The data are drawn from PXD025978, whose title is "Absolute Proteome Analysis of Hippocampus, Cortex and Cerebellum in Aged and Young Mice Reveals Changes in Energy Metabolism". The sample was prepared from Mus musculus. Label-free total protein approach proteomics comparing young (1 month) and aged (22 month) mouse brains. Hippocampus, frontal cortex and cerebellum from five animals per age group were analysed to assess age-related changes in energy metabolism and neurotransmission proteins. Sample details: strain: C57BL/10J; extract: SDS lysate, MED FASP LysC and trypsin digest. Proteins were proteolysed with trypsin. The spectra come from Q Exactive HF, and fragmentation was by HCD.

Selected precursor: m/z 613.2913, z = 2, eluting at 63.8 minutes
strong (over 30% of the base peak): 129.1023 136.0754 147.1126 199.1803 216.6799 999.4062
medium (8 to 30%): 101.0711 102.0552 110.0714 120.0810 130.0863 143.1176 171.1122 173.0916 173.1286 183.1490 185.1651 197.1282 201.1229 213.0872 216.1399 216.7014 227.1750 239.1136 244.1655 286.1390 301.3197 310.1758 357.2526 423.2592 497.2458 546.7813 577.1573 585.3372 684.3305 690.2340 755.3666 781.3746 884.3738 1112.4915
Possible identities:
1. LLDCDQDLYK (confidence 0.99)
Elemental formula: C53H84N12O19S
Precursor mass error: -1.3 ppm
Explained intensity: 51%
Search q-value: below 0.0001
Species: Mus musculus
Order not shown by the fragments: D5-D7
Peak labels: 147.1126: y1, 310.1758: y2, 423.2592: y3, 781.3746: y6, 884.3738: y7, 999.4062: y8, 1112.4915: y9, 227.1750: b2, 129.1023: y1-H2O, 130.0863: y1-NH3, 199.1803: a2, 101.0711: imm. Q, 136.0754: imm. Y